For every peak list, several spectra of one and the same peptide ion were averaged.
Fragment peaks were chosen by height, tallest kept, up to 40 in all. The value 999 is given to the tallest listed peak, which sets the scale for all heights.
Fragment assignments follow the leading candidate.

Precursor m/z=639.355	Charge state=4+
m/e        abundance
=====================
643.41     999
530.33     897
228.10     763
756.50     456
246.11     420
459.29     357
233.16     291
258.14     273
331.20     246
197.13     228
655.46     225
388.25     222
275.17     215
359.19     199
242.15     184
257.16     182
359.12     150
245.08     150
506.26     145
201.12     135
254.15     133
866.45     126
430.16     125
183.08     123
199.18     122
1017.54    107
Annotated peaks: int(PV) at 197.13, b3-H2O at 228.10, int(LQ) at 242.15, int(DE) at 245.08, b3 at 246.11, int(GPV) at 254.15, y2-H2O at 257.16, y2-NH3 at 258.14, y2 at 275.17, a4 at 331.20, int(DEN) at 359.12, b4 at 359.19, y3 at 388.25, int(DENA) at 430.16, y4 at 459.29, b5 at 506.26, y5 at 530.33, y6 at 643.41, y7 at 756.50, b10 at 1017.54
Sequence: SSAIFINAGRGPVVDENALIAALQK
Certainty: 0.90
Monoisotopic mass: 2553.3915 Da
Matched intensity: 86%
Bonds covered: 10 of 24
Source protein: Glyoxylate/hydroxypyruvate reductase B (ghrB, P37666)
Location: 228-252
Organism: Escherichia coli
Order not shown by the fragments: S1-A3, I6-R10, G11-A18, Q24-K25

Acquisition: The origin of the sample is Escherichia coli. Peptides were fragmented with HCD.